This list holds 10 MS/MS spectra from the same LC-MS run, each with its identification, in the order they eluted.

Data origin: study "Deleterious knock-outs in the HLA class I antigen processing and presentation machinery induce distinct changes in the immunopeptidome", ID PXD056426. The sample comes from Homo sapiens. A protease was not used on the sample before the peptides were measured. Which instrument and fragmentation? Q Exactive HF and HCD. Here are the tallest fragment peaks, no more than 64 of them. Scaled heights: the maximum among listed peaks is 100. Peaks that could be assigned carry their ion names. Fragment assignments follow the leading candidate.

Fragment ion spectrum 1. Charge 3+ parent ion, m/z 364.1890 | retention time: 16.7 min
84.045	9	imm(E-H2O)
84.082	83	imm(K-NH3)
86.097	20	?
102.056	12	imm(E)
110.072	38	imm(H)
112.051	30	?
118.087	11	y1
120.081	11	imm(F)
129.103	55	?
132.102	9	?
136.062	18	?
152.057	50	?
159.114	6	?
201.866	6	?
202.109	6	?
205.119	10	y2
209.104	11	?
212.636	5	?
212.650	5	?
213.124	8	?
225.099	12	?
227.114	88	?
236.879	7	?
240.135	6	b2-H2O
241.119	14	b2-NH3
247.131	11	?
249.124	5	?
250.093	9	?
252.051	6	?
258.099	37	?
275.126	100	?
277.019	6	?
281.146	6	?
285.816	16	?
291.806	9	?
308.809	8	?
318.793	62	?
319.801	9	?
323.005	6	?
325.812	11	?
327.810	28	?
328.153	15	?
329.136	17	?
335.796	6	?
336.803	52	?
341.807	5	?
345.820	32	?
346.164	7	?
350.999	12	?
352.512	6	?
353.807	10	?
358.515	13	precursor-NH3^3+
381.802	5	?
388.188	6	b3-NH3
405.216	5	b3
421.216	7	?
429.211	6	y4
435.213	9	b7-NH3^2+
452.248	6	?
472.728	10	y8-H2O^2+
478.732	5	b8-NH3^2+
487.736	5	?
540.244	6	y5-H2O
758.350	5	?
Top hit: KEFKESHSV
Reliability: 90%
Close rivals: -
Calculated mass: 1089.5455 Da
Cleavages seen: 4 of 8

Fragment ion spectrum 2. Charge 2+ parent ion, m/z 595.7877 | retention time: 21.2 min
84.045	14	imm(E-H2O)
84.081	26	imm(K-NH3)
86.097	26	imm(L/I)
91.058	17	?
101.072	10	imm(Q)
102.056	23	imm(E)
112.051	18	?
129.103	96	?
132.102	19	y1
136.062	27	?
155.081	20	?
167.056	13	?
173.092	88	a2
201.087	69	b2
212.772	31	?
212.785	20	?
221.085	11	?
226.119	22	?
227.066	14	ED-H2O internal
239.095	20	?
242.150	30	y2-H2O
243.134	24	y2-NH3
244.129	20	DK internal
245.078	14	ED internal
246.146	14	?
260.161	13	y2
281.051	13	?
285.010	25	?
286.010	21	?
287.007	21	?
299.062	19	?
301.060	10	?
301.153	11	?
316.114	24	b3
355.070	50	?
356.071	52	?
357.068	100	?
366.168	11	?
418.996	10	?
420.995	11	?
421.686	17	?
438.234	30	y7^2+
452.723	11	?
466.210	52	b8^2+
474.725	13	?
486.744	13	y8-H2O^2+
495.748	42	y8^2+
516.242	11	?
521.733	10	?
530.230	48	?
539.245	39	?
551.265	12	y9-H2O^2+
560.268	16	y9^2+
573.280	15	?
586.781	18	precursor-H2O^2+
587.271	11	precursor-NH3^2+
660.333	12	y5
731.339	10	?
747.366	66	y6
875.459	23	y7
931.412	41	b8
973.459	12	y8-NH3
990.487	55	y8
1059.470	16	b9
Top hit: AEDKSREDQL
Reliability: 99%
Close rivals: -
Calculated mass: 1189.5575 Da
Cleavages seen: 7 of 9

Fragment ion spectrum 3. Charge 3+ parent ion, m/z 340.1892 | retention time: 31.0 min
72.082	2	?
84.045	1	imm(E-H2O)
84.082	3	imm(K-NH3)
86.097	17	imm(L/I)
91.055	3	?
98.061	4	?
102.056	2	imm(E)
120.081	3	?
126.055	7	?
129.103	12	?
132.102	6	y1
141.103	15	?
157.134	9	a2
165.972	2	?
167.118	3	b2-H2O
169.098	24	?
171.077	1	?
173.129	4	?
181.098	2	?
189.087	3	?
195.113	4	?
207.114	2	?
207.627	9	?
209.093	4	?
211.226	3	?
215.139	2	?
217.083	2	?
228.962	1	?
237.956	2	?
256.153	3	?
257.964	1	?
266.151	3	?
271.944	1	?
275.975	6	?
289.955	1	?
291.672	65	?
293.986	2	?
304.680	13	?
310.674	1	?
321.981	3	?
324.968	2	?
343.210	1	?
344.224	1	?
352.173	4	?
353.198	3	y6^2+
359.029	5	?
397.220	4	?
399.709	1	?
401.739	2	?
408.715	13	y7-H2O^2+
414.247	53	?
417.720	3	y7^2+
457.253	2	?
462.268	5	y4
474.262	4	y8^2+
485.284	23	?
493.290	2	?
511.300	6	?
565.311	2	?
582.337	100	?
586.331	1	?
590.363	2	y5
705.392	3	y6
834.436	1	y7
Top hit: AIEDKSRSL
Reliability: 90%
Close rivals: -
Calculated mass: 1017.5455 Da
Cleavages seen: 6 of 8

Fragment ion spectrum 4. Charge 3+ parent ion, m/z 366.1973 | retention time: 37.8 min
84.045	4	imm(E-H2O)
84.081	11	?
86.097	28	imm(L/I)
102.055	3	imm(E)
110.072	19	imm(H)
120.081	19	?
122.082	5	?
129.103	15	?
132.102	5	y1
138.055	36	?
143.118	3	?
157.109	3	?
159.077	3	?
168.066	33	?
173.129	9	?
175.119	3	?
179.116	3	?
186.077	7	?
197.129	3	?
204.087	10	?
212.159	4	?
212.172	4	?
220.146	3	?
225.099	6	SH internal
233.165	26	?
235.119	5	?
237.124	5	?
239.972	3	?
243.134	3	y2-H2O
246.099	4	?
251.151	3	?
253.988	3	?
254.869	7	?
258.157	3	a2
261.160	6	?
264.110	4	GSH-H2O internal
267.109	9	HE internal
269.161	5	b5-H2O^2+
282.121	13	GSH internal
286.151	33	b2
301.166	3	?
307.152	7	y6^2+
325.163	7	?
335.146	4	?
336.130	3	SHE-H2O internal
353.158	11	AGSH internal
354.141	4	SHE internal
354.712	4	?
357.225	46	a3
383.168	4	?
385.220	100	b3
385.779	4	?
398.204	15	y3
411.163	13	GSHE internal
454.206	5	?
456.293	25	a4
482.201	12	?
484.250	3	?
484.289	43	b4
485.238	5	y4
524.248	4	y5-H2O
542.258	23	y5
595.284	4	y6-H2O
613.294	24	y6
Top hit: REVVAGSHEL
Reliability: 99%
Close rivals: -
Calculated mass: 1095.5673 Da
Cleavages seen: 7 of 9

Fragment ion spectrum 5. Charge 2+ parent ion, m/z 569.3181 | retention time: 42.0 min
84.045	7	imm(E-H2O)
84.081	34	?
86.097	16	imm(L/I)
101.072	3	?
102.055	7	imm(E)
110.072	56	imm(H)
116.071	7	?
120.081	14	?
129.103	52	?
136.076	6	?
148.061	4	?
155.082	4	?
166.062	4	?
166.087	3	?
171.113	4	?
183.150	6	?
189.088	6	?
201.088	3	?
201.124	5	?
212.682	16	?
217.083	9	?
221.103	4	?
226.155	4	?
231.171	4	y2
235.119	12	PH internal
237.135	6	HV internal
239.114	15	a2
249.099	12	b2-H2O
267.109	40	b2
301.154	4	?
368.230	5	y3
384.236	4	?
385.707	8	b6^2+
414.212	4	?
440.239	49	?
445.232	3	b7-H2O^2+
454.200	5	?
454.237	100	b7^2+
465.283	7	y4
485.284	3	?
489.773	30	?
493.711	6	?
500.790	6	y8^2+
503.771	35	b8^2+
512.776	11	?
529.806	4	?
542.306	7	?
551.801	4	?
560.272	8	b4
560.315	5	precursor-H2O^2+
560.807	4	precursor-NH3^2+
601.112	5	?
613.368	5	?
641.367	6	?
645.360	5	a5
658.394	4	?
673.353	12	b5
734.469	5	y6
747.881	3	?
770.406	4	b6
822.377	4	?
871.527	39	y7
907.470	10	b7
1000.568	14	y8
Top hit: HEHRLPHVL
Reliability: 99%
Close rivals: -
Calculated mass: 1136.6203 Da
Cleavages seen: 8 of 8

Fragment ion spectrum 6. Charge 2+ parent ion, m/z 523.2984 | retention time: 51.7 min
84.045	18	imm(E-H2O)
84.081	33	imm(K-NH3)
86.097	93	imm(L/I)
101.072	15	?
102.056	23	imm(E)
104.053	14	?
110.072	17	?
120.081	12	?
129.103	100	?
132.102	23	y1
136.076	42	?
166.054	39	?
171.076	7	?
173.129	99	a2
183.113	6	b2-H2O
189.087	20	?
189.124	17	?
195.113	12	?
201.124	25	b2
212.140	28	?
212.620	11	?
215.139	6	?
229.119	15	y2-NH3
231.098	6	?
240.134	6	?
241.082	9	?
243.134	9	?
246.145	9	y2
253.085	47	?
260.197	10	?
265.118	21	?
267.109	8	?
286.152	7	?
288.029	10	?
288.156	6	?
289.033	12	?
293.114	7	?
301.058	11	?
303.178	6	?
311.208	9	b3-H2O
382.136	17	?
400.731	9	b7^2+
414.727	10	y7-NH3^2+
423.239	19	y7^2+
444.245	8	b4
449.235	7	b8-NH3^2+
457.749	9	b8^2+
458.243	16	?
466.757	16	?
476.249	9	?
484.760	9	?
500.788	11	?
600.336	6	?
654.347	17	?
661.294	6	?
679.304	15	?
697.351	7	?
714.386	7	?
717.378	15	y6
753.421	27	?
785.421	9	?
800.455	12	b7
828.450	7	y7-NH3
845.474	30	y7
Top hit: SLKDKVENL
Reliability: 99%
Close rivals: -
Calculated mass: 1044.5815 Da
Cleavages seen: 5 of 8

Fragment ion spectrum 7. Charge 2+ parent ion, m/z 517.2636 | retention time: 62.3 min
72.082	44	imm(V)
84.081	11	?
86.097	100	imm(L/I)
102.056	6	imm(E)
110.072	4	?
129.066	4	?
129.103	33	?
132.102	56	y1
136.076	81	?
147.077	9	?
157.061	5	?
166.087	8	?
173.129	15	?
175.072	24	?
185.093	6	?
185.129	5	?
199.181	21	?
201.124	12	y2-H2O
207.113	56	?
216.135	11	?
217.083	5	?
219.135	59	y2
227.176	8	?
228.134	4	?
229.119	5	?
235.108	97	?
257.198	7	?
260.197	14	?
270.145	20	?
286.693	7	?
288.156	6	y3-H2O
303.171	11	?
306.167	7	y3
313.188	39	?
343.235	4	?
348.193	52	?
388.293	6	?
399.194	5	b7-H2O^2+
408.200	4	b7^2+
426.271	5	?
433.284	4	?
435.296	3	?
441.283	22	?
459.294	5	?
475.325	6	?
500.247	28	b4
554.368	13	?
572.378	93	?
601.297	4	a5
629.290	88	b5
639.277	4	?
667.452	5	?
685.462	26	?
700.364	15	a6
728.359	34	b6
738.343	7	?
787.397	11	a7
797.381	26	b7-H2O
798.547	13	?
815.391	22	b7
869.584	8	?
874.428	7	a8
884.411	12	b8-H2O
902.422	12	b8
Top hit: RDIDEVSSL
Reliability: 99%
Close rivals: -
Calculated mass: 1032.5088 Da
Cleavages seen: 5 of 8

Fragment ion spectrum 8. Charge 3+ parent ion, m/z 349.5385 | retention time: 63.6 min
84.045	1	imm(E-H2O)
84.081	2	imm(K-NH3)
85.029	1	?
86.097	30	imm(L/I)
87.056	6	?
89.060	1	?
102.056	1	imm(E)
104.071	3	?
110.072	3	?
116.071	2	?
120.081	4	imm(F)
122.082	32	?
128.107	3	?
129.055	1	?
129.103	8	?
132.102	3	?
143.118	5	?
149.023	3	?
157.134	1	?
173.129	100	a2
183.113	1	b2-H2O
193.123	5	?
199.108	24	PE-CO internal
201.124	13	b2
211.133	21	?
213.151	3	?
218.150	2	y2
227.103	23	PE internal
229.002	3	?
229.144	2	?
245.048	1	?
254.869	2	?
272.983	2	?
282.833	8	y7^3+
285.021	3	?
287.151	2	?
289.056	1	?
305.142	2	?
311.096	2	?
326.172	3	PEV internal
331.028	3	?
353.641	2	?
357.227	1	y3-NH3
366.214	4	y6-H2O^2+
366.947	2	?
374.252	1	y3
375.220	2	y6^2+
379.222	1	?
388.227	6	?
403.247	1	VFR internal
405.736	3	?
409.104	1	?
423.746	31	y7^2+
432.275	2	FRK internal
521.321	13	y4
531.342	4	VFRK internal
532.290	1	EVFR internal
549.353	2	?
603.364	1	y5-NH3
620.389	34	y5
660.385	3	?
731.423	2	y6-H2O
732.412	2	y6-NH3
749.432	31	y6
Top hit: SLPEVFRKA
Reliability: 99%
Close rivals: -
Calculated mass: 1045.5920 Da
Cleavages seen: 6 of 8

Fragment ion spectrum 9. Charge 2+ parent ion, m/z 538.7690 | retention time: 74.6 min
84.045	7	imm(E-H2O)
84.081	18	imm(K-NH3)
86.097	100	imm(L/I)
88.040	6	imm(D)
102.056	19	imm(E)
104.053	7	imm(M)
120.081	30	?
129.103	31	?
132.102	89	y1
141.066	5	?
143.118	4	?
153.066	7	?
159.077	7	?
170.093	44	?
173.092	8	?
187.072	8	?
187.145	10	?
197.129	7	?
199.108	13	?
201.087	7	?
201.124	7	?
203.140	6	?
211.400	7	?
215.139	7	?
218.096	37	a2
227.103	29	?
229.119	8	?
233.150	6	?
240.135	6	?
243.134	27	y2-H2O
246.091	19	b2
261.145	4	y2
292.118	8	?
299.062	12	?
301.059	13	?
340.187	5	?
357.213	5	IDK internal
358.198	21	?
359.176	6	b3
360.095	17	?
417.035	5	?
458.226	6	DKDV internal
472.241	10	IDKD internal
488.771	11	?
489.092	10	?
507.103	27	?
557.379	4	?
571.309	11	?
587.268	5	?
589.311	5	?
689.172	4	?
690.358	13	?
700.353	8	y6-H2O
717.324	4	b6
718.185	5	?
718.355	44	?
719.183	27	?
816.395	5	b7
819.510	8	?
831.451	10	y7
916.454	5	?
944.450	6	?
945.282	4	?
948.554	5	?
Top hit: NMIDKDVEL
Reliability: 99%
Close rivals: -
Calculated mass: 1075.5220 Da
Cleavages seen: 5 of 8

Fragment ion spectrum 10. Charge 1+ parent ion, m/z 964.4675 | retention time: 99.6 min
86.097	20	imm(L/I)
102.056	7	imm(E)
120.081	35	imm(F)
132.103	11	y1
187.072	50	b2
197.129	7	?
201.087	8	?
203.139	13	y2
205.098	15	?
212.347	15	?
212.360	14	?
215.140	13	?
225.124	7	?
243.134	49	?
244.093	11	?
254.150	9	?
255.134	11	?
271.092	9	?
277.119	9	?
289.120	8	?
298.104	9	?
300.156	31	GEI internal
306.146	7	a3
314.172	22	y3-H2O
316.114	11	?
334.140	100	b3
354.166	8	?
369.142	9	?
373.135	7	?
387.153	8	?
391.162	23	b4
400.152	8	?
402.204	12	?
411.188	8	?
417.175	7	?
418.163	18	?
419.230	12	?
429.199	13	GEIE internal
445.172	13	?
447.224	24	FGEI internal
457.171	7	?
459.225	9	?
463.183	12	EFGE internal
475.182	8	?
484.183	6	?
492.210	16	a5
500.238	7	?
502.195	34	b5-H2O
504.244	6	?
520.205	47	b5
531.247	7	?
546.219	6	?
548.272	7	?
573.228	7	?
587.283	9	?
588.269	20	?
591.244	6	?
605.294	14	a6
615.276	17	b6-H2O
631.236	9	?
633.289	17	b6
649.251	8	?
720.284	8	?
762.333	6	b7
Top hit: GEFGEIEAI
Reliability: 99%
Close rivals: -
Calculated mass: 963.4549 Da
Cleavages seen: 7 of 8